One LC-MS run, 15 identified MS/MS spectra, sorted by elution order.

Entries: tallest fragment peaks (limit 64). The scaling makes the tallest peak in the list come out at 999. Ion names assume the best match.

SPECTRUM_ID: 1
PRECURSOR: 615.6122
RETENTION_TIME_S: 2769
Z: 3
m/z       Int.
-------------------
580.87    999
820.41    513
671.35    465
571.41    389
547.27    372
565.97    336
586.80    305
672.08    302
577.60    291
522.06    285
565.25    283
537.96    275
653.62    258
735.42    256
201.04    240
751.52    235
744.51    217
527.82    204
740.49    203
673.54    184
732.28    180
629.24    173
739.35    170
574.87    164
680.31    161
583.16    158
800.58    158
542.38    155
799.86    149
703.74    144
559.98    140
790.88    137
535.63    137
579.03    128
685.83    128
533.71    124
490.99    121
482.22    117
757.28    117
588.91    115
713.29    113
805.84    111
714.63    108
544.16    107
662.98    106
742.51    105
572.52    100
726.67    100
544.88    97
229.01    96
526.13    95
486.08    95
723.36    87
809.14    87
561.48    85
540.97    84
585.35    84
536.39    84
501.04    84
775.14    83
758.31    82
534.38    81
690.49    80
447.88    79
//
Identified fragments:
| m/z | ion |
|---|---|
| 680.31 | y12(2+) |
| 744.51 | y13(2+) +K |
| 809.14 | y14(2+) +E |
| 229.01 | b2 +DL |
| 673.54 | b11(2+) |
| 751.52 | b13(2+) +VG |
| 547.27 | b14(3+) +H |
| 580.87 | b15(3+) +T |
| 201.04 | a2 or y4(2+) |
Suggested sequence: DLEKGEC(cam)THQFVGHTS
Reliability: confident
Calculated monoisotopic mass: 1843.8159 Da

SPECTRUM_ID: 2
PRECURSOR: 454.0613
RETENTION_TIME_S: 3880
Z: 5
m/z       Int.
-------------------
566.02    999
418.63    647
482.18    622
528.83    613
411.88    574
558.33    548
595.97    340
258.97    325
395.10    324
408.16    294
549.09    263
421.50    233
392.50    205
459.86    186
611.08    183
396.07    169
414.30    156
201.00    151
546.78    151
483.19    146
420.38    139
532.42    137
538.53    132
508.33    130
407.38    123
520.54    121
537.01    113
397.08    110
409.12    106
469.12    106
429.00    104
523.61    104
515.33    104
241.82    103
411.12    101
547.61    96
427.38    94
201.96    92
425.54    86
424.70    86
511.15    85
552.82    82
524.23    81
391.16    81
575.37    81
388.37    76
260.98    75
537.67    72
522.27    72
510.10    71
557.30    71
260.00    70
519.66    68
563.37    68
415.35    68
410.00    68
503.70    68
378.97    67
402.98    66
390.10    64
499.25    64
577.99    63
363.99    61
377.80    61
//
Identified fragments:
| m/z | ion |
|---|---|
| 395.10 | y3 +GRY |
| 482.18 | y4 +S |
| 546.78 | y9(2+) |
| 611.08 | y10(2+) +K |
| 459.86 | b7(2+) |
| 558.33 | b13(3+) |
| 595.97 | b14(3+) +L |
| 391.16 | a3 |
| 483.19 | y4 iso1 |
Suggested sequence: DRFTIREKKVRELLSGRY
Reliability: fairly confident
Calculated monoisotopic mass: 2265.2706 Da

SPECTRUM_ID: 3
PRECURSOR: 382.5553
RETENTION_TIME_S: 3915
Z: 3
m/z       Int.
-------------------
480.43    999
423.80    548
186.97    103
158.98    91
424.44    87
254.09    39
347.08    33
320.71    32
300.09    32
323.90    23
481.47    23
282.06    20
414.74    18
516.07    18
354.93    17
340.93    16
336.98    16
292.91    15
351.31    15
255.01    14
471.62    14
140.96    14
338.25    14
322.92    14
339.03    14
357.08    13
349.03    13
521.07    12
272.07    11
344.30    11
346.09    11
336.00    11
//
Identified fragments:
| m/z | ion |
|---|---|
| 323.90 | y5(2+) |
| 254.09 | y6(3+) +L |
| 423.80 | y7(2+) +S |
| 480.43 | y8(2+) +I |
| 320.71 | y8(3+) |
| 186.97 | b2 +DA |
| 300.09 | b3 +I |
| 158.98 | a2 |
Suggested sequence: DAISLTREKL
Reliability: fairly confident
Calculated monoisotopic mass: 1144.6452 Da

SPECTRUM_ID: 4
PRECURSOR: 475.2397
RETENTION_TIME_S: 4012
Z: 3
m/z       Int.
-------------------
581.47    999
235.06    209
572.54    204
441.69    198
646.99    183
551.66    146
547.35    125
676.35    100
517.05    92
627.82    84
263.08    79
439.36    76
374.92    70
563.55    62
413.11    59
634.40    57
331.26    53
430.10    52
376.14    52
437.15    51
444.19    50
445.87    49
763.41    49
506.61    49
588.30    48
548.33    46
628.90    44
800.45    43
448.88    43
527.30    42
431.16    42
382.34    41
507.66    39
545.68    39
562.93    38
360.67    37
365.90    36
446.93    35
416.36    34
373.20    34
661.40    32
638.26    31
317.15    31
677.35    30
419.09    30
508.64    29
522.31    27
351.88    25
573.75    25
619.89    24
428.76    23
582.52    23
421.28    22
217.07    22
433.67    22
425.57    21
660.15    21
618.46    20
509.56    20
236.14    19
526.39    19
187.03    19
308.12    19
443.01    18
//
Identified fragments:
| m/z | ion |
|---|---|
| 547.35 | y5 |
| 676.35 | y6 +E |
| 763.41 | y7 +S |
| 517.05 | y9(2+) +RL |
| 581.47 | y10(2+) +E |
| 263.08 | b2 +DF |
| 661.40 | b5 +ERL |
| 646.99 | b11(2+) |
| 572.54 | y10-18(2+) |
| 235.06 | a2 |
| 677.35 | y6 iso1 |
Suggested sequence: DFERLSESKAEL
Reliability: confident
Calculated monoisotopic mass: 1422.6991 Da

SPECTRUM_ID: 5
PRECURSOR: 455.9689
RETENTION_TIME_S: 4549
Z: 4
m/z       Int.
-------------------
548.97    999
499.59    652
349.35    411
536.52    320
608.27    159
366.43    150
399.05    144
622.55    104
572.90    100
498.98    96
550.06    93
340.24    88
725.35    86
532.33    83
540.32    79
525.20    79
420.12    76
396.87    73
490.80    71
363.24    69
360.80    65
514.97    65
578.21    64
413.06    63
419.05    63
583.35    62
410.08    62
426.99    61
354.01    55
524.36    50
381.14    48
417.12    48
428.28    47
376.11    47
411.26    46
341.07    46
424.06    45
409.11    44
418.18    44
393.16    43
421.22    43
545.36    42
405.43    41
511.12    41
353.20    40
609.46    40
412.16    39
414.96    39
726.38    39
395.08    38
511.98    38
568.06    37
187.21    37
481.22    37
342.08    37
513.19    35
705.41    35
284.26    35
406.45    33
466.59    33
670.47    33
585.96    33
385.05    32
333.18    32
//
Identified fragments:
| m/z | ion |
|---|---|
| 583.35 | y4 |
| 499.59 | y7(2+) +YNH |
| 548.97 | y8(2+) +V |
| 366.43 | y8(3+) |
| 622.55 | y9(2+) +F |
| 536.52 | y12(3+) +HEP |
| 481.22 | b4 |
| 578.21 | b5 +P |
| 725.35 | b6 +F |
| 726.38 | b6 iso1 |
Suggested sequence: DVHEPFVYNHFRNF
Reliability: confident
Calculated monoisotopic mass: 1819.8431 Da

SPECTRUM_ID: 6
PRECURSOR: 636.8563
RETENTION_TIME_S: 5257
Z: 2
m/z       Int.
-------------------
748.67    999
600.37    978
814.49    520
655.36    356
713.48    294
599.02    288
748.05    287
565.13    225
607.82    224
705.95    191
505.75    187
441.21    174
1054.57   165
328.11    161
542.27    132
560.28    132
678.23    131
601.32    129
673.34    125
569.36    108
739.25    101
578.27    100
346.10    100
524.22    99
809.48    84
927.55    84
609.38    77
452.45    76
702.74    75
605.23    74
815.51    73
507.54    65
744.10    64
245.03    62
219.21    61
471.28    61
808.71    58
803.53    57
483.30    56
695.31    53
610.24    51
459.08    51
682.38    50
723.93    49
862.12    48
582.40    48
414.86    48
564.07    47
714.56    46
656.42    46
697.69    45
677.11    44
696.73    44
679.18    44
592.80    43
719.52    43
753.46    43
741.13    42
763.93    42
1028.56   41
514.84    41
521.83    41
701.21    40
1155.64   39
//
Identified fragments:
| m/z | ion |
|---|---|
| 219.21 | y2 +TV |
| 600.37 | y6 |
| 713.48 | y7 +I |
| 814.49 | y8 +T |
| 927.55 | y9 +L |
| 1028.56 | y10 +T |
| 514.84 | y10(2+) |
| 245.03 | b2 +DE |
| 346.10 | b3 +T |
| 459.08 | b4 +L |
| 560.28 | b5 +T |
| 673.34 | b6 +I |
| 1054.57 | b10 |
| 1155.64 | b11 +T |
| 578.27 | b11(2+) |
| 582.40 | y6-18 |
| 328.11 | b3-18 |
| 441.21 | b4-18 |
| 542.27 | b5-18 |
| 655.36 | b6-18 |
| 601.32 | y6 iso1 |
| 656.42 | b6-18 iso1 |
| 714.56 | y7 iso1 |
| 815.51 | y8 iso1 |
Suggested sequence: DETLTIPKGVTV
Reliability: confident
Calculated monoisotopic mass: 1271.6973 Da

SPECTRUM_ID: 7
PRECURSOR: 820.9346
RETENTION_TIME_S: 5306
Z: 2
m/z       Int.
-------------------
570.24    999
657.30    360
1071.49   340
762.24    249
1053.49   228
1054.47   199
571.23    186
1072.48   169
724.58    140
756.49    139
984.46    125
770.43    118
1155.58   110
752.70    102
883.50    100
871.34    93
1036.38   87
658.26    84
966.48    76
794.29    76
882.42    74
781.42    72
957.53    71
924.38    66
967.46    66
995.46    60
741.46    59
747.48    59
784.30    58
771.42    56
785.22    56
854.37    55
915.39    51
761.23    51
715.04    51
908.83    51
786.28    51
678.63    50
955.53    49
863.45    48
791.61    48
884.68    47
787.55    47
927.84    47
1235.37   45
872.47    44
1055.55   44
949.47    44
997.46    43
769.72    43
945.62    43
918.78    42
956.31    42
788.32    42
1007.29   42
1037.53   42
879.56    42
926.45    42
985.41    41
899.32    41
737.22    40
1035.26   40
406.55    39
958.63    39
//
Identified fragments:
| m/z | ion |
|---|---|
| 570.24 | y5 |
| 657.30 | y6 +S |
| 770.43 | y7 +L |
| 883.50 | y8 +L |
| 997.46 | y9 +N |
| 1155.58 | y11 +TG |
| 871.34 | b9 |
| 984.46 | b10 +L |
| 1071.49 | b11 +S |
| 854.37 | b9-17 |
| 966.48 | b10-18 |
| 1053.49 | b11-18 |
| 571.23 | y5 iso1 |
| 658.26 | y6 iso1 |
| 771.42 | y7 iso1 |
| 872.47 | b9 iso1 |
| 884.68 | y8 iso1 |
| 985.41 | b10 iso1 |
| 1072.48 | b11 iso1 |
Suggested sequence: DGITVTGNLLSPPNSR
Reliability: confident
Calculated monoisotopic mass: 1639.8529 Da

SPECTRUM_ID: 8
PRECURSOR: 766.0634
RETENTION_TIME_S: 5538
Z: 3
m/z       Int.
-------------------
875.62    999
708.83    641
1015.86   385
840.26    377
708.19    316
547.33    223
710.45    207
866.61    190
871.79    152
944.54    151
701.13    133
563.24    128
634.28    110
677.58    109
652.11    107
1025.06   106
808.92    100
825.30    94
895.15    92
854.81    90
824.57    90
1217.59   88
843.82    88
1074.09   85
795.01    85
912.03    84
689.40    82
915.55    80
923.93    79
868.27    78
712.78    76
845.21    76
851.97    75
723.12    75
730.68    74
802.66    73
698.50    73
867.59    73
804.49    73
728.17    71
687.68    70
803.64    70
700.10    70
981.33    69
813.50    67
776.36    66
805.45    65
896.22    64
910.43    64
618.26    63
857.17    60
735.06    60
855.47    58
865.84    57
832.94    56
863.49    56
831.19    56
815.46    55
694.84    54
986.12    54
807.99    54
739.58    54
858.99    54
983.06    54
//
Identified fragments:
| m/z | ion |
|---|---|
| 547.33 | y6 |
| 689.40 | y8 +AA |
| 652.11 | y19(3+) |
| 1217.59 | b11 |
| 804.49 | b14(2+) +KYV |
| 840.26 | b15(2+) +A |
| 875.62 | b16(2+) +A |
| 1074.09 | b21(2+) |
| 808.92 | y17-18(2+) |
| 866.61 | b16-18(2+) |
| 1015.86 | b20-18(2+) |
| 634.28 | a5 |
Suggested sequence: DNIYRLAQSGVKYVAAPGGSVM
Reliability: fairly confident
Calculated monoisotopic mass: 2295.1682 Da

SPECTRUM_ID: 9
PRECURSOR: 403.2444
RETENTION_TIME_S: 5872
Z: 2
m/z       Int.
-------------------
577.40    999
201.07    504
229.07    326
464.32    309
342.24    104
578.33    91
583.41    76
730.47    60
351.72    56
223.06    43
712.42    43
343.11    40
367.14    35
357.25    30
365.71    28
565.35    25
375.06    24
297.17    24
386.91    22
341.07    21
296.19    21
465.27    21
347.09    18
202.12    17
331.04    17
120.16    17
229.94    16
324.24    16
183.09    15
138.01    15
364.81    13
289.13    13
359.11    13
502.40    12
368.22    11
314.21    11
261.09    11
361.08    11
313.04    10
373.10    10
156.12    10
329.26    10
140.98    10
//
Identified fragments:
| m/z | ion |
|---|---|
| 223.06 | y2 +FG |
| 464.32 | y4 +KI |
| 577.40 | y5 +I |
| 229.07 | b2 +DL |
| 342.24 | b3 +I |
| 583.41 | b5 +KI |
| 730.47 | b6 +F |
| 365.71 | b6(2+) |
| 565.35 | b5-18 |
| 712.42 | b6-18 |
| 201.07 | a2 |
| 465.27 | y4 iso1 |
| 578.33 | y5 iso1 |
Suggested sequence: DLIKIFG
Reliability: confident
Calculated monoisotopic mass: 804.4745 Da

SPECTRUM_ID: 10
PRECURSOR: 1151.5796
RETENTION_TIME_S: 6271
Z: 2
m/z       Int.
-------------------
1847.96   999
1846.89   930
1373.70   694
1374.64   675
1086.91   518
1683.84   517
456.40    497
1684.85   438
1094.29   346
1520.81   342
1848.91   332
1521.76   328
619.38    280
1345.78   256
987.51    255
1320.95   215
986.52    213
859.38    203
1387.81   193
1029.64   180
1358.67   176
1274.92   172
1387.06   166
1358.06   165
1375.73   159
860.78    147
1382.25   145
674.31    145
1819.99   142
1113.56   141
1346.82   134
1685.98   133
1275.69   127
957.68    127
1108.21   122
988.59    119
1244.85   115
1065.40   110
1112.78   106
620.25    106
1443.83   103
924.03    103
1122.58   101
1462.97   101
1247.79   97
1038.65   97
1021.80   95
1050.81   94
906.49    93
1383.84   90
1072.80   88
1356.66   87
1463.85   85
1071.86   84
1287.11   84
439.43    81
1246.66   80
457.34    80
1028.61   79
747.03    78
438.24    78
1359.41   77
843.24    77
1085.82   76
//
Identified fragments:
| m/z | ion |
|---|---|
| 456.40 | y4 |
| 619.38 | y5 +Y |
| 1028.61 | y8 +VFY |
| 1443.83 | y12 |
| 986.52 | y16(2+) |
| 1050.81 | y17(2+) +E |
| 1094.29 | y18(2+) +S |
| 674.31 | b5 |
| 859.38 | b7 +GQ |
| 987.51 | b8 +K |
| 1373.70 | b12 |
| 1520.81 | b13 +F |
| 1683.84 | b14 +Y |
| 1846.89 | b15 +Y |
| 924.03 | b15(2+) |
| 1029.64 | b17(2+) +PN |
| 438.24 | y4-18 |
| 1356.66 | b12-17 |
| 1246.66 | a11 |
| 457.34 | y4 iso1 |
| 620.25 | y5 iso1 |
| 988.59 | b8 iso1 |
| 1374.64 | b12 iso1 |
| 1521.76 | b13 iso1 |
| 1684.85 | b14 iso1 |
| 1847.96 | b15 iso1 |
Suggested sequence: DSEWRGQKSSLVFYYPNLL
Reliability: confident
Calculated monoisotopic mass: 2301.1430 Da

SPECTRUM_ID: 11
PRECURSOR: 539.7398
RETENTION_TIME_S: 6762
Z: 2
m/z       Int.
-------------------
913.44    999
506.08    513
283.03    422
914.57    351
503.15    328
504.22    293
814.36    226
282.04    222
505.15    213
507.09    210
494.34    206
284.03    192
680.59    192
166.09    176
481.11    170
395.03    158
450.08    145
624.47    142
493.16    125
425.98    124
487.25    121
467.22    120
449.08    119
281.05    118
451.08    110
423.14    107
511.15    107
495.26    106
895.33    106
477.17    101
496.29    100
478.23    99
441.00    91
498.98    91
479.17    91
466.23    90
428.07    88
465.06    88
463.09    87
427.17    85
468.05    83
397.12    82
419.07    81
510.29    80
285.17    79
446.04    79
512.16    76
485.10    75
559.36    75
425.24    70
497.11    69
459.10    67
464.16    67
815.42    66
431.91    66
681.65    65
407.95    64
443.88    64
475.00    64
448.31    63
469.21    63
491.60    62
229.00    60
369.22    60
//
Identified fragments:
| m/z | ion |
|---|---|
| 166.09 | y1 +F |
| 428.07 | y3 +YV |
| 229.00 | b2 +DL |
| 449.08 | b4 +GY |
| 814.36 | b7 +SDY |
| 913.44 | b8 +V |
| 895.33 | b8-18 |
| 815.42 | b7 iso1 |
| 914.57 | b8 iso1 |
Suggested sequence: DLGYSDYVF
Reliability: fairly confident
Calculated monoisotopic mass: 1077.4655 Da

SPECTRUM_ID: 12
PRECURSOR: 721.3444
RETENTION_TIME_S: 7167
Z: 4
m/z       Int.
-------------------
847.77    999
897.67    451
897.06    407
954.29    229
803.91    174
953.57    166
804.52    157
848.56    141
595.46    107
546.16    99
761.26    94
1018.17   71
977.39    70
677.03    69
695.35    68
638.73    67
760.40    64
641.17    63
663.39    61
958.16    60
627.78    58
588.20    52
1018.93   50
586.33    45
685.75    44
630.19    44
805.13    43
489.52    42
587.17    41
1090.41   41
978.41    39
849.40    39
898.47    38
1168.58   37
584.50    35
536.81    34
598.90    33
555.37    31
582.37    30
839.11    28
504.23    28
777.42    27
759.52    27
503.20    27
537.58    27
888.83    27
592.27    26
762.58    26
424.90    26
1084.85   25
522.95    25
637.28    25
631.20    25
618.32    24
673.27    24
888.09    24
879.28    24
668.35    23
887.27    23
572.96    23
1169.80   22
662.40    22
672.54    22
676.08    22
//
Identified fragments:
| m/z | ion |
|---|---|
| 803.91 | y13(2+) |
| 847.77 | y14(2+) +S |
| 897.06 | y15(2+) +V |
| 953.57 | y16(2+) +L |
| 1018.17 | y17(2+) +E |
| 588.20 | b6 |
| 977.39 | b9 +EME |
| 1090.41 | b10 +L |
| 546.16 | b10(2+) |
| 595.46 | b11(2+) +V |
| 978.41 | b9 iso1 |
Suggested sequence: DKDTGAEMELVSSMLLSEWLAEHYK
Reliability: fairly confident
Calculated monoisotopic mass: 2881.3514 Da

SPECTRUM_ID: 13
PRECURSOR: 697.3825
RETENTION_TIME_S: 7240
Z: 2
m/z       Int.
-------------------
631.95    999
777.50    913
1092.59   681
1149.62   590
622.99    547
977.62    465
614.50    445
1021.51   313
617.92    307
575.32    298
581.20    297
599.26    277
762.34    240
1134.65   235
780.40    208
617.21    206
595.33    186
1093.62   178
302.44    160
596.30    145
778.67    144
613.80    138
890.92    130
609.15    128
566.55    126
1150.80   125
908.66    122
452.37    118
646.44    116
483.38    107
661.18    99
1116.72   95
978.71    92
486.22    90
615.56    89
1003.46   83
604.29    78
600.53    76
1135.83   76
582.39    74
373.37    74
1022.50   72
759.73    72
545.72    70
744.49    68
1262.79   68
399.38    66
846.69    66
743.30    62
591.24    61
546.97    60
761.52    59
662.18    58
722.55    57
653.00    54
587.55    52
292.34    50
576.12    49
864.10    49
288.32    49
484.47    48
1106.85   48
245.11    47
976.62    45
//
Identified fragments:
| m/z | ion |
|---|---|
| 245.11 | y2 +LL |
| 302.44 | y3 +G |
| 373.37 | y4 +A |
| 614.50 | y6 +KL |
| 777.50 | y7 +Y |
| 977.62 | y9 +SL |
| 604.29 | y11(2+) +TE |
| 617.21 | b6 |
| 780.40 | b7 +Y |
| 1021.51 | b9 +KL |
| 1092.59 | b10 +A |
| 1149.62 | b11 +G |
| 575.32 | b11(2+) |
| 1262.79 | b12 +L |
| 631.95 | b12(2+) |
| 595.33 | y11-18(2+) |
| 486.22 | b5-18 |
| 599.26 | b6-18 |
| 762.34 | b7-18 |
| 1003.46 | b9-18 |
| 615.56 | y6 iso1 |
| 778.67 | y7 iso1 |
| 978.71 | y9 iso1 |
| 1022.50 | b9 iso1 |
| 1093.62 | b10 iso1 |
| 1150.80 | b11 iso1 |
Suggested sequence: DATESLYKLAGLL
Reliability: confident
Calculated monoisotopic mass: 1392.7500 Da

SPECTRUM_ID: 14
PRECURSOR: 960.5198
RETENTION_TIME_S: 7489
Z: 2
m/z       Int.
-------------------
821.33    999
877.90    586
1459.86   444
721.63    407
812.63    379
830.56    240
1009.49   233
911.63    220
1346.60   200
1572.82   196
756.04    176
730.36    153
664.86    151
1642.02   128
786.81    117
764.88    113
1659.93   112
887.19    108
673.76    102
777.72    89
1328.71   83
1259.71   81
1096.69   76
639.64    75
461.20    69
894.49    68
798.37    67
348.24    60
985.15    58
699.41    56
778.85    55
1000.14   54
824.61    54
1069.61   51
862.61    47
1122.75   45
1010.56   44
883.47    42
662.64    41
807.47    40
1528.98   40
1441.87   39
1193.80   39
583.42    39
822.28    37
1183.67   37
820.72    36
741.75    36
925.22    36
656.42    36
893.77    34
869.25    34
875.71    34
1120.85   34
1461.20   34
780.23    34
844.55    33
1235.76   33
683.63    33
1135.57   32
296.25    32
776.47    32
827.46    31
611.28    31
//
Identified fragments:
| m/z | ion |
|---|---|
| 348.24 | y3 +SIE |
| 461.20 | y4 +L |
| 824.61 | y7 +YSI |
| 1009.49 | y9 +GK |
| 1122.75 | y10 +L |
| 1193.80 | y11 +A |
| 656.42 | b6 |
| 798.37 | b8 +AA |
| 911.63 | b9 +L |
| 1096.69 | b11 +GK |
| 1259.71 | b12 +Y |
| 1346.60 | b13 +S |
| 673.76 | b13(2+) |
| 1459.86 | b14 +I |
| 730.36 | b14(2+) |
| 1572.82 | b15 +L |
| 1659.93 | b16 +S |
| 830.56 | b16(2+) |
| 887.19 | b17(2+) +I |
| 807.47 | y7-17 |
| 894.49 | b9-17 |
| 1328.71 | b13-18 |
| 664.86 | b13-18(2+) |
| 1441.87 | b14-18 |
| 721.63 | b14-18(2+) |
| 1642.02 | b16-18 |
| 699.41 | a7 |
| 883.47 | a9 |
| 1010.56 | y9 iso1 |
Suggested sequence: DNAIIEAALGKYSILSIE
Reliability: confident
Calculated monoisotopic mass: 1919.0252 Da

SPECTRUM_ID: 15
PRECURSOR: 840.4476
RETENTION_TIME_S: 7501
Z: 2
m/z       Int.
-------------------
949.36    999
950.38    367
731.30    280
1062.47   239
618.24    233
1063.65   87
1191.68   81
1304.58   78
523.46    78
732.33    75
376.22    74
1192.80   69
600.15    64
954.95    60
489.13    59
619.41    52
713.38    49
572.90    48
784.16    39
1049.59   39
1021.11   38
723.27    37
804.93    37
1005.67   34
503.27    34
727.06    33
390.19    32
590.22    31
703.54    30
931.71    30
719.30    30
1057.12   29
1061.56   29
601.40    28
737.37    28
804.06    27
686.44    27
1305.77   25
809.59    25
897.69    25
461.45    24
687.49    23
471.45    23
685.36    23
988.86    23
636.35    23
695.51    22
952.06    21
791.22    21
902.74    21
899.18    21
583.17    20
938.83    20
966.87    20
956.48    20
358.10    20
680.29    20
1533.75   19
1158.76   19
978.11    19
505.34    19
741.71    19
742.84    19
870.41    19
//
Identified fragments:
| m/z | ion |
|---|---|
| 636.35 | y5 |
| 723.27 | y6 +S |
| 949.36 | y8 +PE |
| 1062.47 | y9 +I |
| 1191.68 | y10 +E |
| 489.13 | b4 |
| 618.24 | b5 +E |
| 731.30 | b6 +I |
| 1533.75 | b13 |
| 600.15 | b5-18 |
| 713.38 | b6-18 |
| 590.22 | a5 |
| 619.41 | b5 iso1 |
| 732.33 | b6 iso1 |
| 950.38 | y8 iso1 |
| 1063.65 | y9 iso1 |
| 1192.80 | y10 iso1 |
Suggested sequence: DLFLEIPESIFTQK
Reliability: confident
Calculated monoisotopic mass: 1678.8818 Da

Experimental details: The sample analysed here came from Schizosaccharomyces pombe OY26. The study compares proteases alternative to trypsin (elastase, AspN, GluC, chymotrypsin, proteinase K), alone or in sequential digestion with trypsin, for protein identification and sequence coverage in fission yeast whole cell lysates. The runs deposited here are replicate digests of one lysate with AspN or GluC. Recorded for this sample: strain: oy26; material: whole cell lysate; extract: in-gel digest with AspN. The proteins were cleaved with Asp-N. Precursors were fragmented using CID; instrument: LTQ Orbitrap Elite. Fragment tolerance: 0.5 m/z.